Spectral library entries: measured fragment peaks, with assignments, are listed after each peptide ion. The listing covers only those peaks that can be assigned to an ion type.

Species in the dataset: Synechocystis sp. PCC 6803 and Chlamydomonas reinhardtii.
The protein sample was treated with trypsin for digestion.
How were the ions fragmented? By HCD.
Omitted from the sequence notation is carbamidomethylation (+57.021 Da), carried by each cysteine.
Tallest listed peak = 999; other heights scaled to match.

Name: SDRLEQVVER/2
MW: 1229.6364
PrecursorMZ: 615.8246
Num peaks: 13
175.118 718 y1
203.065 110 b2
359.165 170 b3
502.298 118 y4
514.797 999 y8^2
607.314 238 parent-NH3^2
630.355 269 y5
729.357 202 b6
759.400 315 y6
828.418 224 b7
872.480 295 y7
1028.533 301 a9
1056.530 348 b9
Certainty: 0.99